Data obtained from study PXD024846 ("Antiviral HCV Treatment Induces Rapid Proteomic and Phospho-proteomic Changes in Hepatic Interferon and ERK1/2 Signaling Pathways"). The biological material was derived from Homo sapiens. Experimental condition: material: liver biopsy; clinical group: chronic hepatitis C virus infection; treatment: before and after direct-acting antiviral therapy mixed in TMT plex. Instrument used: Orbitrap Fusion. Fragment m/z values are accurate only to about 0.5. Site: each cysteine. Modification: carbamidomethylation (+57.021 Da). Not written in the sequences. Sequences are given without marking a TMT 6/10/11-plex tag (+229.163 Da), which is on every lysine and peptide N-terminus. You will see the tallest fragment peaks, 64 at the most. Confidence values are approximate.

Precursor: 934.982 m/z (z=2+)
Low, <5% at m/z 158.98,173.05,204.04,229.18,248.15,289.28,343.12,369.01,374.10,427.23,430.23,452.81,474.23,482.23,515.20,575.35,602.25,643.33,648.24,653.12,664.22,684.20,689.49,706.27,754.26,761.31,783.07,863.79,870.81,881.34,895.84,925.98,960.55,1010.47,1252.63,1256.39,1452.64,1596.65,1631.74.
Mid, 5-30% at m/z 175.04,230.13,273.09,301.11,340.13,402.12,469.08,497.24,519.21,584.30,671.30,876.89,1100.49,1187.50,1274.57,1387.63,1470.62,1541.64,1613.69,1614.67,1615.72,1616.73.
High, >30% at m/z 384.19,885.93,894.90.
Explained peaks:
175.04 y1 +R
519.21 y5
648.24 y6 +E
761.31 y7 +L
1100.49 y10 +PLE
1187.50 y11 +S
1274.57 y12 +S
1387.63 y13 +I
301.11 b1 +A
482.23 b2 +T(+79.97)
343.12 y3-H2O
1470.62 y14-H3PO4
384.19 b2-H3PO4
497.24 b3-H3PO4
584.30 b4-H3PO4
664.22 b4-H2O
671.30 b5-H3PO4
881.34 b7-H3PO4
1010.47 b8-H3PO4
1252.63 b10-H3PO4
1596.65 b14-H3PO4
273.09 a1
885.93 precursor-H3PO4++
925.98 precursor-H2O++
Shortlist:
1) AT(+79.97)ISSPLELEGTVSR (confidence 80%)
2) ATISS(+79.97)PLELEGTVSR (confidence 10%)
Measured neutral mass: 1867.949 Da